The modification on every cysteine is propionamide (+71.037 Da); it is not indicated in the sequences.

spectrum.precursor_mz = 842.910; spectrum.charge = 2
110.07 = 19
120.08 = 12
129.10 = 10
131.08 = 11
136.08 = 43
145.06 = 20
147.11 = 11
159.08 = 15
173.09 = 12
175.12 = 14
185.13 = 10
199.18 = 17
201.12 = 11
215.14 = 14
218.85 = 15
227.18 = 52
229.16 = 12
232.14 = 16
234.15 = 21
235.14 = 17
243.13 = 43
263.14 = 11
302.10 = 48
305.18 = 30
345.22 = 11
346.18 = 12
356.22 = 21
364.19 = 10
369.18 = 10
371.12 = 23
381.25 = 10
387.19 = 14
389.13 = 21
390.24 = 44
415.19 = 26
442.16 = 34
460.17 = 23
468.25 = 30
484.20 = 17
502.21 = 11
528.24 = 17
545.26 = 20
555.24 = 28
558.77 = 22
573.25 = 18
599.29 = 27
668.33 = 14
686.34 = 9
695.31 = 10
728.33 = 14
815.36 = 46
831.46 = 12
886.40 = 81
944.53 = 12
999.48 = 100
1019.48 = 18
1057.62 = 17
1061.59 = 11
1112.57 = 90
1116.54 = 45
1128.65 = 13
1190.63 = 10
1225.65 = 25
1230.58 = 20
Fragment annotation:
  129.10 y1-H2O
  131.08 a2
  136.08 Imm-Y
  147.11 y1
  159.08 b2
  185.13 internal LA
  199.18 internal II-CO
  215.14 internal EI-CO
  227.18 internal II
  234.15 y2
  243.13 internal EI
  302.10 internal N[+0.9840]GE
  305.18 y3
  356.22 internal EII
  389.13 internal SN[+0.9840]GE
  442.16 b5-H2O
  460.17 b5
  468.25 y4
  545.26 a6
  555.24 b6-H2O
  573.25 b6
  599.29 y5
  668.33 b7-H2O
  686.34 b7
  728.33 y6
  815.36 y7
  886.40 y8
  999.48 y9
  1112.57 y10
  1225.65 y11
Peptide: ASN[+0.9840]GEIILASEMYASK (confidence 98%)
PTMs: deamidation on N3; Calculated mass: 1683.8026 Da; Intensity explained: 63%; Measured neutral mass: 1683.805 Da

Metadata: The digest was prepared with trypsin. Mass spectrometer: Q Exactive.